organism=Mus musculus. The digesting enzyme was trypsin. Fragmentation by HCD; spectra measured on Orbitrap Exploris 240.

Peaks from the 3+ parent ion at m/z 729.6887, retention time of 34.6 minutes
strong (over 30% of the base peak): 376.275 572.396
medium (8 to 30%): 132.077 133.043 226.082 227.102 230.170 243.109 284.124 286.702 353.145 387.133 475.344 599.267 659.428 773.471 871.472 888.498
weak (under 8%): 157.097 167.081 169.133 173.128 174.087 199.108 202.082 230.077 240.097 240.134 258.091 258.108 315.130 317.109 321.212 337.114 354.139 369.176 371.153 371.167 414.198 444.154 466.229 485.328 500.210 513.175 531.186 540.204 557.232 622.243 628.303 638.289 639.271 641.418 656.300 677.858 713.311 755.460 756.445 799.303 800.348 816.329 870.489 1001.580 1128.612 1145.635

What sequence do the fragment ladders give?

The 3+ precursor at m/z 729.6887 corresponds to a neutral mass of 2186.044 Da.

The y ladder begins at 19.018 (water plus a proton) and is read from the C-terminus:
y1 376.275: +357.257 = K(+229.16)
y2 475.344: +99.069 = V
y3 572.396: +97.052 = P
y4 659.428: +87.032 = S
y5 773.471: +114.043 = N
y6 888.498: +115.027 = D
y7 1001.580: +113.082 = L/I
y9 1145.635: +144.055 = a mass that would fit G + S
Difference between MH+ and the last y ion: 1041.42 = a gap, not read here

From the N-terminus, the b series, with one proton (1.007) as its origin:
b2 243.109: +242.102 = a mass that would fit N + Q
b3 371.167: +128.058 = Q
b4 500.210: +129.043 = E
b5 557.232: +57.022 = G
b6 656.300: +99.068 = V
b7 816.329: +160.029 = C(+57.02)

b 816.329 plus y 1145.635 differs from the neutral mass plus two protons by 226.09 = a mass that would fit E + P

That gives [242.102 Da]QEGVC[+57.0215][226.09 Da][144.055 Da]LDNSPVK[+229.1629]; these steps do not settle the rest. Mass does not tell L from I, so L stands for either.

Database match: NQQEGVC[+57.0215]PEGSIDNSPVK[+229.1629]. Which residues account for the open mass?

NQ weighs 242.102, for the gap of 242.102.
PE weighs 226.095, for the gap of 226.09.
GS weighs 144.053, for the gap of 144.055.
Whole peptide: calculated 2186.048 Da, measured 2186.044.

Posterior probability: 0.99
Ions assigned: 376.28 (y1); 475.34 (y2); 572.40 (y3); 286.70 (y3^2); 659.43 (y4); 773.47 (y5); 888.50 (y6); 1001.58 (y7); 1145.64 (y9); 243.11 (b2); 371.17 (b3); 500.21 (b4); 557.23 (b5); 656.30 (b6); 816.33 (b7); 641.42 (y4-H2O); 321.21 (y4-H2O^2); 755.46 (y5-H2O); 756.45 (y5-NH3); 870.49 (y6-H2O); 871.47 (y6-NH3); 1128.61 (y9-NH3); 677.86 (y11-NH3^2); 226.08 (b2-NH3); 354.14 (b3-NH3); 540.20 (b5-NH3); 638.29 (b6-H2O); 639.27 (b6-NH3); 799.30 (b7-NH3); 628.30 (a6); 157.10 (int. GV); 174.09 (int. NS-CO); 199.11 (int. PE-CO); 202.08 (int. NS); 227.10 (int. PE); 230.08 (int. DN); 240.10 (int. QE-H2O); 258.09 (int. C[+57.0215]P); 258.11 (int. QE); 284.12 (int. PEG); 315.13 (int. QEG); 317.11 (int. DNS); 371.15 (int. PEGS); 387.13 (int. C[+57.0215]PE); 414.20 (int. QEGV); 444.15 (int. C[+57.0215]PEG); 599.27 (int. PEGSID); 133.04 (immonium C(cam)); 230.17 (cleaved tag)